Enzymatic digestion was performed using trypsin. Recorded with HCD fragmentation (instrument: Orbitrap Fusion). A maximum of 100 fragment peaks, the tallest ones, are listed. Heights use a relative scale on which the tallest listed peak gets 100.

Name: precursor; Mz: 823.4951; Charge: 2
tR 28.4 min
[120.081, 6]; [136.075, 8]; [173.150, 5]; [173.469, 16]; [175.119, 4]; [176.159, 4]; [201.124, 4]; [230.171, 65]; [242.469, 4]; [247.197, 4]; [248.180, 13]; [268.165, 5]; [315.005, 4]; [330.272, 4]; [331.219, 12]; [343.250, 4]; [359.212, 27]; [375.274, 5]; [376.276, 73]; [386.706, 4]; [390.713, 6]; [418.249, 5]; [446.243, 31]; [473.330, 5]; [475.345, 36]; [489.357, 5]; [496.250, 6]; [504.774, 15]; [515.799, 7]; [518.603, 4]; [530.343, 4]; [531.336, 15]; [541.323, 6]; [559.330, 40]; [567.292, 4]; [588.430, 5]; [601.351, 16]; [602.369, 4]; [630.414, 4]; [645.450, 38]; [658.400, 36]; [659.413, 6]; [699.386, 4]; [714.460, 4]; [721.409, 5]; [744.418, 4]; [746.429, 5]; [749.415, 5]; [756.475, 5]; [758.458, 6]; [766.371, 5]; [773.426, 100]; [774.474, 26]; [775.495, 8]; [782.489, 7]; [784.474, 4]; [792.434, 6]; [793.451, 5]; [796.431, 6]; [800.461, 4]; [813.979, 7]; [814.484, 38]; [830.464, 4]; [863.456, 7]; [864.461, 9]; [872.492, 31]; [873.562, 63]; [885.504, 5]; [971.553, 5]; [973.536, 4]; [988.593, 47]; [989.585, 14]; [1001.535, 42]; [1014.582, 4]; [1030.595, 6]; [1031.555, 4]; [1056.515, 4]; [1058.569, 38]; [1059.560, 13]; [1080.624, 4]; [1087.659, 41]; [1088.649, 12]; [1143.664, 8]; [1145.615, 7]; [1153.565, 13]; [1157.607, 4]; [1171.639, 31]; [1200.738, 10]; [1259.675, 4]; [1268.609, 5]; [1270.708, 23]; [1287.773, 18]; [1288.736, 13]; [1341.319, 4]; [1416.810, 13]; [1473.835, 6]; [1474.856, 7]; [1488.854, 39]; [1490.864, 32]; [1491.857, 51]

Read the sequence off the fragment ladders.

The uncharged mass of the precursor at m/z 823.4951 (2+) is 1644.976 Da.

y series read C-terminus first; origin at water plus a proton (19.018):
y1 376.276: +357.258 = K(+229.16)
y2 475.345: +99.069 = V
y3 588.430: +113.085 = L/I
y4 645.450: +57.020 = G
y6 873.562: +228.112 = maybe D + L/I, or E + V, or M + P; order not shown
y7 988.593: +115.031 = D
y8 1087.659: +99.066 = V
y9 1200.738: +113.079 = L/I
y10 1287.773: +87.035 = S
Mass difference, last y ion to MH+: 358.21 = E with the terminal +229.16

b ladder (N-terminus first), start = proton (1.007):
b1 359.212: +358.205 = E with the terminal +229.16
b2 446.243: +87.031 = S
b3 559.330: +113.087 = L/I
b4 658.400: +99.070 = V
b5 773.426: +115.026 = D
b6 872.492: +99.066 = V
b7 1001.535: +129.043 = E
b8 1058.569: +57.034 = G
b9 1171.639: +113.070 = L/I
b10 1270.708: +99.069 = V
Interval from the last b ion to the full peptide (MH+ less H2O): 357.26 = K(+229.16)

The matched peptide reads [+229.1629]-ESIVDVEGIVK[+229.1629] and has a calculated mass of 1644.970 Da. The masses do not tell L from I, so that choice is not read from the ladders.

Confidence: 0.99
Annotated peaks:
| m/z | ion |
|---|---|
| 773.43 | b5 |
| 376.28 | y1 |
| 230.17 | intact tag |
| 873.56 | y6 |
| 988.59 | y7 |
| 1001.54 | b7 |
| 1087.66 | y8 |
| 559.33 | b3 |
| 1058.57 | b8 |
| 645.45 | y4 |
| 814.48 | precursor-H2O^2+ |
| 658.40 | b4 |
| 475.35 | y2 |
| 446.24 | b2 |
| 1171.64 | b9 |
| 872.49 | b6 |
| 359.21 | b1 |
| 1270.71 | b10 |
| 1287.77 | y10 |
| 531.34 | a3 |
| 331.22 | a1 |
| 1200.74 | y9 |
| 541.32 | b3-H2O |
| 418.25 | a2 |
| 971.55 | y7-NH3 |
| 756.48 | y5-H2O |
| 588.43 | y3 |
| 201.12 | int SI |
| 973.54 | a7 |